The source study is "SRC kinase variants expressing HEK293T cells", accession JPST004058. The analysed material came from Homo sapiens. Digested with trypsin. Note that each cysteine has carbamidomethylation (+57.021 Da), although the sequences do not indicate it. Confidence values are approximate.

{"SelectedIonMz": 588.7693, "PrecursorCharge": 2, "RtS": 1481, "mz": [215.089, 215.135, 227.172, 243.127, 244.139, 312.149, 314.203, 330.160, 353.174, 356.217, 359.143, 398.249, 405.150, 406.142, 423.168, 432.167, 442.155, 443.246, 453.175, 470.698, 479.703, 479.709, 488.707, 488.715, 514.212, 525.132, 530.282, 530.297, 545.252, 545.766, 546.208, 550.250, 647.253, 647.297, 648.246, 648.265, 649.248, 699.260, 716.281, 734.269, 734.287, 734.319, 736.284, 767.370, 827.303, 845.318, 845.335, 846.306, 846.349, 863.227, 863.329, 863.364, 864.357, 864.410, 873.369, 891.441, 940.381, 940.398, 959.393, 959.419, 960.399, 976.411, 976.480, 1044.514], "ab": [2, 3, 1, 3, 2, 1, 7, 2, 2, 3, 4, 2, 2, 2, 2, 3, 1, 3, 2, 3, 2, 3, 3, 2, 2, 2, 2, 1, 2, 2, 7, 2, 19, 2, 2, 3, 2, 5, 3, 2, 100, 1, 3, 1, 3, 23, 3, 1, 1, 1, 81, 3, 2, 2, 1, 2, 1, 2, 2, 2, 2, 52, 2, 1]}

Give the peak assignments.
546.21 y3+ +Y[Phospho]QR
647.25 y4+ +T
734.29 y5+ +S
863.33 y6+ +E
432.17 y6++
976.41 y7+ +L
488.71 y7++
545.25 y8++ +L
314.20 b3+ +SLL
443.25 b4+ +E
530.28 b5+ +S
716.28 y5-H2O+
845.32 y6-H2O+
846.31 y6-NH3+
423.17 y6-H2O++
959.39 y7-NH3+
479.70 y7-H2O++
356.22 LLE internal

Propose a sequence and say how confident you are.
SLLESTY[Phospho]QR
Confidence: 99%
Could also be: none in contention